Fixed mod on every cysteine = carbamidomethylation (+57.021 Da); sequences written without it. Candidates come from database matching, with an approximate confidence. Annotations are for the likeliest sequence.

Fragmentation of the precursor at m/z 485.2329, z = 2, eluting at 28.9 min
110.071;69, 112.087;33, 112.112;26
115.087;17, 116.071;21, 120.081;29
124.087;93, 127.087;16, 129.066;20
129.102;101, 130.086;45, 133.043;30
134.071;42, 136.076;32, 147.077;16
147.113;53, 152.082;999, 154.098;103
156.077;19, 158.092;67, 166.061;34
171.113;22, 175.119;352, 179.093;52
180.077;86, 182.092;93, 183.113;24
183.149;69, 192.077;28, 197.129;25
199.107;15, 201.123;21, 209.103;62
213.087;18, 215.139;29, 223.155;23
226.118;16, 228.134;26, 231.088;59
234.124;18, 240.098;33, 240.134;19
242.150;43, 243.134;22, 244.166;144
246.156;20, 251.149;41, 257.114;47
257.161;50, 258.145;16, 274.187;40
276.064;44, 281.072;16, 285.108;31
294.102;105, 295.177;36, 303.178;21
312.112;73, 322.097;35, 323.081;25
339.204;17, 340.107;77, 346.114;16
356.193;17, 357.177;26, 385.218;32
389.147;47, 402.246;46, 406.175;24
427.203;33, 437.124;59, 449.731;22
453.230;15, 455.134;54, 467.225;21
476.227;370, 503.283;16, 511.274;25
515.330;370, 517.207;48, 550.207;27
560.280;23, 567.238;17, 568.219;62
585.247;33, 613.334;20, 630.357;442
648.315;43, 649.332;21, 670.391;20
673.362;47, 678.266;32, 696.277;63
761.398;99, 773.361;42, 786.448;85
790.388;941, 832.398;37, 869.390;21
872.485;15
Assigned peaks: {"175.119": "y1+ +R", "274.187": "y2+ +V", "402.246": "y3+ +Q", "515.330": "y4+ +L", "630.357": "y5+ +D", "790.388": "y6+ +C", "180.077": "b1+ +(ac)-H", "340.107": "b2+ +C", "455.134": "b3+ +D", "568.219": "b4+ +L", "696.277": "b5+ +Q", "158.092": "y1-NH3+", "257.161": "y2-NH3+", "385.218": "y3-NH3+", "613.334": "y5-NH3+", "773.361": "y6-NH3+", "322.097": "b2-H2O+", "437.124": "b3-H2O+", "550.207": "b4-H2O+", "678.266": "b5-H2O+", "152.082": "a1+", "312.112": "a2+", "476.227": "parent-H2O++", "228.134": "int. QV", "242.150": "int. LQ", "276.064": "int. CD", "357.177": "int. DLQ", "389.147": "int. CDL", "517.207": "int. CDLQ", "110.071": "Imm-H", "112.087": "Imm-R-NH3", "133.043": "Imm-C(cam)"}
Candidate: (ac)-HCDLQVR, 99%
Molecular formula: C39H64N14O13S; Theoretical neutral mass: 968.4498 Da; Bonds covered: 6 of 6; Protein match: Eukaryotic translation initiation factor 3 subunit A (EIF3A, Q14152); Location: 477-483; Measured neutral mass: 968.451 Da

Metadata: The analysed material came from Homo sapiens. Sample conditions: clinical group: histologically normal; time: adult; material: testis; extract: SDS-PAGE gel protein fractionation; method: gel fractionation, LTQ Orbitrap Elite; fraction: 05. The proteins underwent trypsin digestion. Note that fragmentation was by HCD.